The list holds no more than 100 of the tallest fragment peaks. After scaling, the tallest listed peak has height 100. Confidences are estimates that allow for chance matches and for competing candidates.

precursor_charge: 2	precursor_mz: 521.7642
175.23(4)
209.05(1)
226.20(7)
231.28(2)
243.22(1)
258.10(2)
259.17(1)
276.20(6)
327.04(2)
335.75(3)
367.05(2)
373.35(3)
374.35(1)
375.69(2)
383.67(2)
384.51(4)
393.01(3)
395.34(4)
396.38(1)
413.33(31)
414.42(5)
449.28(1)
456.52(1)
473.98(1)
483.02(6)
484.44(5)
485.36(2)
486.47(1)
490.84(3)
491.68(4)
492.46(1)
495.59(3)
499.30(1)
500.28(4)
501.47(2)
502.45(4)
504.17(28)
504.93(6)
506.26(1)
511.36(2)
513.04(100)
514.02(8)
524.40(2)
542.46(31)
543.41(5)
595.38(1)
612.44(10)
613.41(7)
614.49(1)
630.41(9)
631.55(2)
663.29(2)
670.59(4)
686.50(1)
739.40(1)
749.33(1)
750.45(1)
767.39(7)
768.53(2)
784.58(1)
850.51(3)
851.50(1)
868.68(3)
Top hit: [-17.0265]-QFNKEHTR (confident)
Modifications: cyclisation to pyroglutamate on the N-terminus; Chemical formula: C45H67N15O14; Calculated mass: 1041.4992 Da; Precursor mass error: +14.0 ppm; Matched intensity: 63%; Bonds covered: 5 of 7; Order taken from the database: Q1-N3
Fragment assignments:
513.04	prec-H2O²⁺
542.46	y4
413.33	y3
612.44	b5-H2O
630.41	b5
276.20	y2
484.44	b4-NH3
543.41	y4 13C
414.42	y3 13C
395.34	y3-H2O
670.59	y5
175.23	y1
868.68	b7
850.51	b7-H2O
373.35	b3
335.75	y5²⁺
524.40	y4-H2O
631.55	b5 13C
485.36	b4-NH3 13C

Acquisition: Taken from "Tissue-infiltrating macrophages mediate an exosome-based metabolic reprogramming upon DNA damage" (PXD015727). Organism: Mus musculus. The sample: run type: fraction series; material: bone marrow-derived macrophage conditioned medium; medium: serum-free medium; time: 24 hours culture; extract: SDS-PAGE gel slices, in-gel trypsin digest. Proteolysis was carried out with trypsin. Instrument: LTQ Orbitrap. MS2 resolution: low (0.5 m/z tolerance).